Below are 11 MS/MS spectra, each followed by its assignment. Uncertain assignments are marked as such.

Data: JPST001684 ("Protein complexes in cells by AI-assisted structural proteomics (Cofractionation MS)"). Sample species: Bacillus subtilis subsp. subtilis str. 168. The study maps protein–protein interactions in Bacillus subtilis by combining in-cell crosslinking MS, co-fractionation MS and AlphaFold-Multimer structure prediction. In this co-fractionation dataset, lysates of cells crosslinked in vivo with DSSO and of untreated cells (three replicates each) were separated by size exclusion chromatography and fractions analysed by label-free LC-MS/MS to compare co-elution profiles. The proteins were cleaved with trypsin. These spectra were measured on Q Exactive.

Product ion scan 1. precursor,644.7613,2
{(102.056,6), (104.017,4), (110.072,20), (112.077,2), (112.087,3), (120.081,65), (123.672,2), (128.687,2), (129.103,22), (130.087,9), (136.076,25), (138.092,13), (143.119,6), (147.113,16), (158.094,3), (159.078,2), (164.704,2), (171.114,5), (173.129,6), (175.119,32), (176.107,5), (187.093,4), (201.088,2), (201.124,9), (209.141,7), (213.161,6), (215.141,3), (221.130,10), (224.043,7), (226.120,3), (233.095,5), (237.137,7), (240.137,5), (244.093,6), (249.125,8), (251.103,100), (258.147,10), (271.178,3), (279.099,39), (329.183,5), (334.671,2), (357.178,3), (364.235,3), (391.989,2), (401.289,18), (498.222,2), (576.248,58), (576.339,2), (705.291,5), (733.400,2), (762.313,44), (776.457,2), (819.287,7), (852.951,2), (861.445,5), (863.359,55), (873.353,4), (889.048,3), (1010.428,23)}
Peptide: none found

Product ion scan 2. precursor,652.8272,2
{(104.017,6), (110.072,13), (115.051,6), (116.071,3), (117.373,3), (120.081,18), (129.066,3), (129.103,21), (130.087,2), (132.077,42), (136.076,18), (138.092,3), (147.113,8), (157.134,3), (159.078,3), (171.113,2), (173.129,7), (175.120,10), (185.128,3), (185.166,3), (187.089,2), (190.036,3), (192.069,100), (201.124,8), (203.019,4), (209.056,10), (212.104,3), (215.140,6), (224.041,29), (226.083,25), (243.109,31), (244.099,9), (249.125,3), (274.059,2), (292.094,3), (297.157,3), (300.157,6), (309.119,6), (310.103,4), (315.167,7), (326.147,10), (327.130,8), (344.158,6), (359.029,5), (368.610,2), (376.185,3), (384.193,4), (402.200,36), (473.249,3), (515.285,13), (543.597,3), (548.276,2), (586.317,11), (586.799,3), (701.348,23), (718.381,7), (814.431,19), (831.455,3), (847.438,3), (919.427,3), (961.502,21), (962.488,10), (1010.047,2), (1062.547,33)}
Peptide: not identified

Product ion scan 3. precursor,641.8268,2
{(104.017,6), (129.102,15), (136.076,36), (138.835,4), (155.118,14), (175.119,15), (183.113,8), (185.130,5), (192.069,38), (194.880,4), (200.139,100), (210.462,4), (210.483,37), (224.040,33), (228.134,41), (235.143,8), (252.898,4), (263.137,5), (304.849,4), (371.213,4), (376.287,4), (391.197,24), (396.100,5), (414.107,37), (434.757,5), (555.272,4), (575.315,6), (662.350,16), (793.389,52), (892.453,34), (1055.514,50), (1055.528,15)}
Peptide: NIYVMSKE(me)ER (uncertain, 45%); alternatively NIYVMSKEE(me)R (uncertain, 45%)
The doubt is over which residue is modified.
What each peak is under the best match:
175.12  y1
575.32  y4
662.35  y5
793.39  y6
892.45  y7
1055.51  y8
228.13  b2
391.20  b3
200.14  a2
235.14  int(YV-CO)
263.14  int(YV)
136.08  Y immonium

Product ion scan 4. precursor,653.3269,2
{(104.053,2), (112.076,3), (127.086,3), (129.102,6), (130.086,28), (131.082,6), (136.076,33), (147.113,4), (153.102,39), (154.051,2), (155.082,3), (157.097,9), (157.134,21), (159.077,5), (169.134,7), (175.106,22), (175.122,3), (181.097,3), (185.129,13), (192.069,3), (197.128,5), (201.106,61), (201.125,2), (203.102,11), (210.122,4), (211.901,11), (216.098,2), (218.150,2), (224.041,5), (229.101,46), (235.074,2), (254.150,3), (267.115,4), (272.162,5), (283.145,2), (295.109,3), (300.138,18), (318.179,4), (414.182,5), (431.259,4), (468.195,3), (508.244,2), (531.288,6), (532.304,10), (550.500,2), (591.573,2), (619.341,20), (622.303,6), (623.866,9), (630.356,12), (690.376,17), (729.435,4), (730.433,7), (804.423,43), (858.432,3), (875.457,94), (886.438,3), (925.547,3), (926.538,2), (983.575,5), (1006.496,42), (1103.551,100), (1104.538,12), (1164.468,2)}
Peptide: TTPMANASTIE(me)R (probable, 90%)
Explained intensity: 63%
What each peak is:
175.12  y1
318.18  y2
431.26  y3
532.30  y4
619.34  y5
690.38  y6
804.42  y7
875.46  y8
1006.50  y9
1103.55  y10
203.10  b2
858.43  y8-NH3
175.11  a2
272.16  a3
131.08  int(AS-CO)
159.08  int(AS)
201.11  int(PM-CO)
229.10  int(PM)
300.14  int(PMA)
414.18  int(PMAN)
104.05  M immonium

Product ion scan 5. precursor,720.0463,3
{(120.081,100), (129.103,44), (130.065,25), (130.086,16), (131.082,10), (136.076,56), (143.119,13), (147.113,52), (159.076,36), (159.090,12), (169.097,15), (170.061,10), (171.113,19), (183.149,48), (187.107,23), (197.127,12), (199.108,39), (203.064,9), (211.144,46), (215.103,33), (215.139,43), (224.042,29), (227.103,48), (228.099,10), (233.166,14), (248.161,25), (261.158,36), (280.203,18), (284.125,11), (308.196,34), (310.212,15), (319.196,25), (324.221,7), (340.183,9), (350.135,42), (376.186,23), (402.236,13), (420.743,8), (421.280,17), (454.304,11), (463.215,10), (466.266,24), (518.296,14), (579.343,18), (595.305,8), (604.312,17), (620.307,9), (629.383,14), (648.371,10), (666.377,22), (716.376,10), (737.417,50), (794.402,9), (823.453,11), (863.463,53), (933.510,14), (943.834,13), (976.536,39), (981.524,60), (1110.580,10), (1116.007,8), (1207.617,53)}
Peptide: VDPPILTGSAPEGTTE(me)LFATK (probable, 85%)
Explained intensity: 39%
What each peak is:
147.11  y1
248.16  y2
319.20  y3
466.27  y4
579.34  y5
823.45  y7
981.52  y9
1110.58  y10
1207.62  y11
604.31  y11++
215.10  b2
129.10  y1-H2O
130.09  y1-NH3
595.31  y11-H2O++
933.51  b10-H2O
187.11  a2
284.13  int(PEG)
308.20  int(PPI)
421.28  int(PPIL)
120.08  F immonium

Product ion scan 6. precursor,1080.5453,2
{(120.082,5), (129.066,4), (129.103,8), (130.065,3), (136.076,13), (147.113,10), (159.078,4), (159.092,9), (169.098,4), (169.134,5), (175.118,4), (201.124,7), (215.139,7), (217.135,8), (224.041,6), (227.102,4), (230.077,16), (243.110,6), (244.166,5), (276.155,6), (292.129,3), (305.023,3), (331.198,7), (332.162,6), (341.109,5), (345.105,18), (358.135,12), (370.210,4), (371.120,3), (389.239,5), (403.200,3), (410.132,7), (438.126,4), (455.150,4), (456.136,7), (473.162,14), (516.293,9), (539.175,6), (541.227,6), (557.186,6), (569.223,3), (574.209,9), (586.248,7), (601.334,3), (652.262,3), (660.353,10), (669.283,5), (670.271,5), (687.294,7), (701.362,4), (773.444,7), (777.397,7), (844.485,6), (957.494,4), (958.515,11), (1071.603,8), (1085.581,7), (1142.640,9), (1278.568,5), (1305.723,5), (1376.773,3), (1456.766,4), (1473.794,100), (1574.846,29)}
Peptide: GANDDITPAYALNALE(me)QIEK (probable, 85%)
Explained intensity: 69%
What each peak is:
147.11  y1
276.16  y2
389.24  y3
660.35  y5
773.44  y6
844.49  y7
958.52  y8
1071.60  y9
1142.64  y10
1473.79  y13
1574.85  y14
129.07  b2
243.11  b3
358.14  b4
473.16  b5
586.25  b6
687.29  b7
129.10  y1-H2O
1456.77  y13-NH3
341.11  b4-NH3
455.15  b5-H2O
456.14  b5-NH3
569.22  b6-NH3
669.28  b7-H2O
670.27  b7-NH3
169.10  int(PA)
215.14  int(IT)
230.08  int(ND)
332.16  int(PAY)
345.11  int(NDD)
370.21  int(ALNA)
403.20  int(PAYA)
136.08  Y immonium

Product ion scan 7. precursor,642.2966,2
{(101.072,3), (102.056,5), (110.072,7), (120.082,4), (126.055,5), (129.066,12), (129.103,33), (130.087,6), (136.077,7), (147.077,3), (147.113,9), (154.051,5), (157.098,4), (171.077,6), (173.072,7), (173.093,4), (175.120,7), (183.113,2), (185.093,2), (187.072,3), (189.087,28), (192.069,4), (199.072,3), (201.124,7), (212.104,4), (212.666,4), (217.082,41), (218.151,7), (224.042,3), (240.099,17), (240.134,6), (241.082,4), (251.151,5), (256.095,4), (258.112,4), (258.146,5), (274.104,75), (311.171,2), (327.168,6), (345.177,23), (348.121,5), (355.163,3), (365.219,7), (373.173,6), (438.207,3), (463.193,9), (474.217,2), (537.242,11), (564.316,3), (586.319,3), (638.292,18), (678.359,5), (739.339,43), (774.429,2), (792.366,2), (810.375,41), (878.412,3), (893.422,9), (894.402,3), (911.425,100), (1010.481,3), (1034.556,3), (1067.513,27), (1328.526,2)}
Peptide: SEGVTATTGW(diox)SR (probable, 85%)
Explained intensity: 74%
What each peak is:
175.12  y1
537.24  y4
638.29  y5
739.34  y6
810.38  y7
911.43  y8
1067.51  y10
217.08  b2
274.10  b3
373.17  b4
474.22  b5
463.19  y3-NH3
792.37  y7-H2O
894.40  y8-NH3
199.07  b2-H2O
256.10  b3-H2O
355.16  b4-H2O
189.09  a2
345.18  a4
129.10  int(GV-CO)
157.10  int(GV)
173.09  int(TA)
183.11  int(VT-H2O)
187.07  int(EG)
201.12  int(VT)
240.13  int(GVT-H2O)
258.15  int(GVT)
102.06  E immonium

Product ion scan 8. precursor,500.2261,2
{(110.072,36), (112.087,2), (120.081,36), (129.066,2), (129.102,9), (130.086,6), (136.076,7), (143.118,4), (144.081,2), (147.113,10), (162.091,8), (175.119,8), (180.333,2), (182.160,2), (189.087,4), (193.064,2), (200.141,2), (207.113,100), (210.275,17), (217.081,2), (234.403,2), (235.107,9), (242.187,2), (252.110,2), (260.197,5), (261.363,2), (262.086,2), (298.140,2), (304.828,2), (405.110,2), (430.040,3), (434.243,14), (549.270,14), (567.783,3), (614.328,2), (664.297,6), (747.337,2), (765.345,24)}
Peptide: SFTDN[+0.9840]C[+71.0371]LK (probable, 90%)
What each peak is:
147.11  y1
260.20  y2
434.24  y3
549.27  y4
664.30  y5
765.35  y6
235.11  b2
129.10  y1-H2O
130.09  y1-NH3
242.19  y2-H2O
747.34  y6-H2O
207.11  a2
189.09  int(TD-CO)
217.08  int(TD)
405.11  int(DN[+0.9840]C[+71.0371])
120.08  F immonium

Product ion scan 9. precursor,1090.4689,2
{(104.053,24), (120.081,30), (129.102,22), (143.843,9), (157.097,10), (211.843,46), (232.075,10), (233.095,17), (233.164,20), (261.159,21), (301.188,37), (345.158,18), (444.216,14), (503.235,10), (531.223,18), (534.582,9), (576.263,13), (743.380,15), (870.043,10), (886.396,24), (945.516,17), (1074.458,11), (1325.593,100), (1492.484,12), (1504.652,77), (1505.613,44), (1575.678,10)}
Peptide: unassigned

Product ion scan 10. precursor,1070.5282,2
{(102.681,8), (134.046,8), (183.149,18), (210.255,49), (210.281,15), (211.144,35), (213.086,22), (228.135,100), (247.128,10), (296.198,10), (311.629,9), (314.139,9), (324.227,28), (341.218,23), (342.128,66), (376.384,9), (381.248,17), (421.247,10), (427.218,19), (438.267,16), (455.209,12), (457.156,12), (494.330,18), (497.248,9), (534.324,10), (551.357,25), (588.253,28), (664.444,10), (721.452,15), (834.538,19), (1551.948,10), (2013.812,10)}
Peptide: LNIPIIGIVDTNC[+71.0371]DPDEID (probable, 90%)
What each peak is:
134.05  y1
247.13  y2
588.25  y5
228.14  b2
341.22  b3
438.27  b4
551.36  b5
664.44  b6
721.45  b7
834.54  b8
421.25  b4-NH3
534.32  b5-NH3
183.15  int(IP-CO)
211.14  int(IP)
213.09  int(DP)
324.23  int(IPI)
342.13  int(PDE)
381.25  int(PIIG)
457.16  int(DPDE)
494.33  int(PIIGI)

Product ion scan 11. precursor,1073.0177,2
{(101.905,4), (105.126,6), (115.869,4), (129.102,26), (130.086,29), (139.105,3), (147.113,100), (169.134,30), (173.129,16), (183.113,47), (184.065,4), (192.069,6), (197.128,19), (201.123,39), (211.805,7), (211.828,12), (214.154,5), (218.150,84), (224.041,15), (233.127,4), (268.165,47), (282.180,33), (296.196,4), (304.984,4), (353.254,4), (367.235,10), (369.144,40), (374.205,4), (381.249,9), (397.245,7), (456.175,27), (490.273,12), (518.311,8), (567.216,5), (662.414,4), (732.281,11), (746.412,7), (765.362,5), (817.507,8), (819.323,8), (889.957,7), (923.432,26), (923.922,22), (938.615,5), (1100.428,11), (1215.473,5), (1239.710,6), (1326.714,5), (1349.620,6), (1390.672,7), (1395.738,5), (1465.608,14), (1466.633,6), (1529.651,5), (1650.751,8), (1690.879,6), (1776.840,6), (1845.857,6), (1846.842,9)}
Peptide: VTVPVAIHLDHGSSFESC[+47.9847]AK (uncertain, 40%)
What each peak is:
147.11  y1
218.15  y2
369.14  y3
456.18  y4
732.28  y6
819.32  y7
1100.43  y10
1215.47  y11
1465.61  y13
1845.86  y17
923.43  y17++
201.12  b2
397.25  b4
817.51  b8
1326.71  b13
129.10  y1-H2O
130.09  y1-NH3
567.22  y5-H2O
183.11  b2-H2O
282.18  b3-H2O
662.41  b7-H2O
1395.74  b14-H2O
173.13  a2
169.13  int(VP-CO)
197.13  int(VP)
268.17  int(PVA)
296.20  int(VPV)
367.24  int(VPVA)
381.25  int(PVAI)
518.31  int(PVAIH)